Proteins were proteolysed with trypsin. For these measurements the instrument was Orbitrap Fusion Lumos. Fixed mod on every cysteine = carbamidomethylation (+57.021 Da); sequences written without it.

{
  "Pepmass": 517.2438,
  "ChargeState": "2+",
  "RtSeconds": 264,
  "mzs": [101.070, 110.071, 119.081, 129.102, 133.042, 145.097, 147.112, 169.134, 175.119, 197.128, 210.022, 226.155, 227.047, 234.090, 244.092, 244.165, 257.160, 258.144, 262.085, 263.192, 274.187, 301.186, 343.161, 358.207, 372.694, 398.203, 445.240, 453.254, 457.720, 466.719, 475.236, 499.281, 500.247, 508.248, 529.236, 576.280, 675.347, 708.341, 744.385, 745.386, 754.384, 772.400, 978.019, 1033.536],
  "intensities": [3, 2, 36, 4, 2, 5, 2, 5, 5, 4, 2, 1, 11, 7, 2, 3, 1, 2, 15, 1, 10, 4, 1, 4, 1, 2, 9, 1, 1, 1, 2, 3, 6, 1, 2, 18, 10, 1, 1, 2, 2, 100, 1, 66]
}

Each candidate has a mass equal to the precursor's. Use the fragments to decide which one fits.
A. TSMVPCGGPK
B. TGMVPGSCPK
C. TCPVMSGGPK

C

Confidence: confident, 99%
Peak annotations: y8+ (772.400), y6+ (576.280), b2+ (262.085), y7+ (675.347), y5+ (445.240), a2+ (234.090), int PV-CO (169.134), y4+ (358.207), int PV (197.128), y1-H2O+ (129.102), y3+ (301.186), y2+ (244.165), y1+ (147.112), y8-H2O+ (754.384), imm. C(cam) (133.042), y2-H2O+ (226.155), y9++ (466.719)